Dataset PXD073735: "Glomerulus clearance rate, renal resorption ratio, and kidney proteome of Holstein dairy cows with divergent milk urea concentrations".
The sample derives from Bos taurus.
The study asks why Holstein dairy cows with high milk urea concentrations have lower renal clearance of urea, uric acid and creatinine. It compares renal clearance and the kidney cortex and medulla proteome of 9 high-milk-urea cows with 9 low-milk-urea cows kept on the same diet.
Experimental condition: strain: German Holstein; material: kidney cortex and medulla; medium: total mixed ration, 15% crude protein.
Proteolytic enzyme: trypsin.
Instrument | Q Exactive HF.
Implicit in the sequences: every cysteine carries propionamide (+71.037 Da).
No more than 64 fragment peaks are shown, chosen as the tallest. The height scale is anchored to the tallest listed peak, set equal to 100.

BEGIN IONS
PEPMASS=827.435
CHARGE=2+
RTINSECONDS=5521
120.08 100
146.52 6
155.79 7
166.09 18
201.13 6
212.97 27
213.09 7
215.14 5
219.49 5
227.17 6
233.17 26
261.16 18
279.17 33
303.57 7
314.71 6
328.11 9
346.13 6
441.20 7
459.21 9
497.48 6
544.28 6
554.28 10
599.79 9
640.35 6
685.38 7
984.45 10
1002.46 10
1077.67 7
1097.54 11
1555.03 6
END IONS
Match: ETDLLLDDSLLFLF
Probability correct: 0.90
PTMs: none
Theoretical neutral mass: 1652.8549 Da
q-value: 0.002
Protein: Peroxiredoxin-5, mitochondrial (PRDX5, Q9BGI1)
Taxon: Bos taurus
Neutral mass: 1652.855 Da
Residues the ladder does not order: E1-D3, D7-S9, L10-F12
Matched peaks:
- imm. F, 120.08
- y1, 166.09
- SL internal, 201.13
- b2-H2O, 213.09
- LL internal, 227.17
- y2-H2O, 261.16
- y2, 279.17
- b3-H2O, 328.11
- b3, 346.13
- b4-H2O, 441.20
- b4, 459.21
- b5-H2O, 554.28
- b6, 685.38
- b9-H2O, 984.45
- b9, 1002.46
- b10-H2O, 1097.54